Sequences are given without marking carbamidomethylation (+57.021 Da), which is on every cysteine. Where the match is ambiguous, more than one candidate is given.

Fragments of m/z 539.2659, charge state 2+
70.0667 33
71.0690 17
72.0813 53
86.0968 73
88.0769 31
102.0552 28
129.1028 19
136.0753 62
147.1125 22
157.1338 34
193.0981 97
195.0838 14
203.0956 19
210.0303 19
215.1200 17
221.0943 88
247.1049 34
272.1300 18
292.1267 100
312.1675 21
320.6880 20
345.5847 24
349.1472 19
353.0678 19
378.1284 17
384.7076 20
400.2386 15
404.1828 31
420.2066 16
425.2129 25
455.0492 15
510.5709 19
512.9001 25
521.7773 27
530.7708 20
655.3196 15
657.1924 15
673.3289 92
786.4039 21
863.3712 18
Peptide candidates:
1. GYAIGTDAPGR, probability 90%
Modified residues: none; Formula: C46H72N14O16; Monoisotopic mass: 1076.5251 Da; Precursor error: -7.3 ppm; Matched intensity: 49%; Backbone bonds with an ion: 3 of 10; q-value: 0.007; Species: Brassica oleracea; Precursor neutral mass: 1076.517 Da; Residues whose order the peaks leave open: G1-Y2, G5-R11
Peak assignments:
| m/z | ion |
|---|---|
| 673.3289 | y7+ |
| 786.4039 | y8+ +I |
| 221.0943 | b2+ +GY |
| 292.1267 | b3+ +A |
| 312.1675 | y3-NH3+ |
| 655.3196 | y7-H2O+ |
| 384.7076 | y8-H2O++ |
| 193.0981 | a2+ |
| 70.0667 | P immonium |
| 86.0968 | L/I immonium |
| 136.0753 | Y immonium |

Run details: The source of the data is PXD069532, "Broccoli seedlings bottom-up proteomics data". In terms of species, the sample is from Brassica oleracea var. italica. Recorded for this sample: material: seedlings. Proteolysis: trypsin. Setup: 6550 iFunnel Q-TOF LC/MS, HCD.